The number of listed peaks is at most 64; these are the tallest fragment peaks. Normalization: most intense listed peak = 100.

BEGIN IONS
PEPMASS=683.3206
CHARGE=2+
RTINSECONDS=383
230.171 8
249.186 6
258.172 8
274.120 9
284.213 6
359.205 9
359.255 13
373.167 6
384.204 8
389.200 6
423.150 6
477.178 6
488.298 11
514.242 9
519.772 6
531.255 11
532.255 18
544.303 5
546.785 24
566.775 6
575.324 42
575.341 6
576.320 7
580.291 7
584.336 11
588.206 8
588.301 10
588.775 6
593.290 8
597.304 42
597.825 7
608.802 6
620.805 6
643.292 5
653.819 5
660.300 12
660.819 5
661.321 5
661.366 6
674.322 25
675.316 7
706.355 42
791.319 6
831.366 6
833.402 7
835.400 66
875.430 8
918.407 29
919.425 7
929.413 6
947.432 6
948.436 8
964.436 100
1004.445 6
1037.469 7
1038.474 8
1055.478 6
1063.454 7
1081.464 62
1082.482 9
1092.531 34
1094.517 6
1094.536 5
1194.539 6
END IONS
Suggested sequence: D[+57.0215]TKEEMSELAR (55%); or [+57.0215]-DTKEEMSELAR (35%); or something unlisted (10%)
Too few site-determining ions to place the modification firmly.
Taxon: Mus musculus | Neutral mass: 1364.627 Da
What each peak is (best match): 575.32 = y_5; 588.30 = y_10-18^2+; 588.78 = y_10-17^2+; 597.30 = y_10^2+; 674.32 = p-18^2+; 706.36 = y_6; 791.32 = b_6; 835.40 = y_7; 947.43 = y_8-17; 964.44 = y_8; 1092.53 = y_9

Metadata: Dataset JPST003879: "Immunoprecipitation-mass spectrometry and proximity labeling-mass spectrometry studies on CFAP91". Sample from Mus musculus. Sample conditions: method: nanoLC-MS/MS, timsTOF Pro. Proteolytic enzyme: trypsin.